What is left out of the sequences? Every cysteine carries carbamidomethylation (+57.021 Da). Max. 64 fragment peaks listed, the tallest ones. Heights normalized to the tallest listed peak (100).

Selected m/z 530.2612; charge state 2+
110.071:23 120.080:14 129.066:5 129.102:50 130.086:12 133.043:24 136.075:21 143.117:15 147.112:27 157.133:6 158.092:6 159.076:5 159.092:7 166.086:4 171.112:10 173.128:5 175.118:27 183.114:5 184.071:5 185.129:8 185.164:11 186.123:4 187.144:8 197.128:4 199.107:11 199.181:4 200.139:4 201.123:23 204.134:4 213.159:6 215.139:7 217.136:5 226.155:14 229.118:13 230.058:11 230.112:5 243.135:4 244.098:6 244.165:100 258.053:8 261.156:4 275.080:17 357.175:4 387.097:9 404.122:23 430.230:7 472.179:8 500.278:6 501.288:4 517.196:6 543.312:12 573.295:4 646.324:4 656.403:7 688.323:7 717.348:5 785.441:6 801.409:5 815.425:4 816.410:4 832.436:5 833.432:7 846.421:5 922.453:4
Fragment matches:
| m/z | ion |
|---|---|
| 129.10 | y1-18 |
| 130.09 | y1-17 |
| 133.04 | a1 |
| 147.11 | y1 |
| 226.16 | y2-18 |
| 244.17 | y2 |
| 258.05 | b2-17 |
| 275.08 | b2 |
| 357.18 | int NEL |
| 387.10 | b3-17 |
| 404.12 | b3 |
| 430.23 | y4 |
| 543.31 | y5 |
| 785.44 | y7 |
Potential peptides:
1. CNELLADPK: 99%
Mods: only the fixed ones
Chemical formula: C44H74N12O16S
Calculated mass: 1058.5066 Da
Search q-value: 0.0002

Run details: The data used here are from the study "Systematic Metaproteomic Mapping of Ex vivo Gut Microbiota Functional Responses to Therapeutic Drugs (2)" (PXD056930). Sample details: organism: human gut metagenome; material: feces (ex vivo cultured gut microbiota). The digest was prepared with trypsin. MS2 spectra: HCD, acquired on Orbitrap Exploris 480.